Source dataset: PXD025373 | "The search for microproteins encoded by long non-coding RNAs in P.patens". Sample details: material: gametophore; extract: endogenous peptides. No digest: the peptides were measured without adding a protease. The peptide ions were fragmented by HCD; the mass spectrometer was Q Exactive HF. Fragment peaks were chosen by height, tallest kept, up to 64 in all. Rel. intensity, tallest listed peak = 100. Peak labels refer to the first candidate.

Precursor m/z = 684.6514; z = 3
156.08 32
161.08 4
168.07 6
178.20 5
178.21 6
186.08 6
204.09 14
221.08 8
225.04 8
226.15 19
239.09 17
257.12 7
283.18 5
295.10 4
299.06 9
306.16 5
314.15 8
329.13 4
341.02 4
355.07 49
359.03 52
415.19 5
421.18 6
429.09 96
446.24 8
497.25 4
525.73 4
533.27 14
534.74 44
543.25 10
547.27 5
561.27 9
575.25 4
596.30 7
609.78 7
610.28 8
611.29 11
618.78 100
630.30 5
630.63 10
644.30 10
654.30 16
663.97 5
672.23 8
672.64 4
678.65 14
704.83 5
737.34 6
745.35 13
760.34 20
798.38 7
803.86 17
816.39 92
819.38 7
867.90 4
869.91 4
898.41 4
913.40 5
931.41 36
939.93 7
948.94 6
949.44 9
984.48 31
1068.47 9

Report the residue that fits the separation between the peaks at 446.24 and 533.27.
Difference 87.03, in line with serine (S) (residue mass 87.03).

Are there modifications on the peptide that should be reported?
No, nothing to report.

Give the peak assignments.
156.08 y1 +H | 257.12 y2 +T | 314.15 y3 +G | 415.19 y4 +T | 543.25 y6 +GA | 644.30 y7 +T | 745.35 y8 +T | 931.41 y10 +DA | 1068.47 y11 +H | 534.74 y11(2+) | 760.34 y16(2+) | 803.86 y17(2+) +S | 867.90 y18(2+) +K | 611.29 y19(3+) +P | 630.30 y20(3+) +G | 446.24 b4 | 533.27 b5 +S | 816.39 b8 +PAD | 984.48 b10 +PA | 561.27 b11(2+) +H | 618.78 b12(2+) +D | 654.30 b13(2+) +A | 704.83 b14(2+) +T | 819.38 b17(2+) +TGA | 869.91 b18(2+) +T | 898.41 b19(2+) +G | 948.94 b20(2+) +T | 913.40 y10-18 | 525.73 y11-18(2+) | 798.38 b8-18 | 609.78 b12-18(2+) | 939.93 b20-18(2+) | 678.65 precursor-18(3+) | 226.15 PK internal | 283.18 GPK internal | 306.16 PAH internal | 421.18 DPAH internal | 596.30 PKSPAD internal | 610.28 b12-18(2+) iso1 | 630.63 y20(3+) iso1 | 949.44 b20(2+) iso1

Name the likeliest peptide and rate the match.
- YGPKSPADPAHDATTGATGTH, probability 99%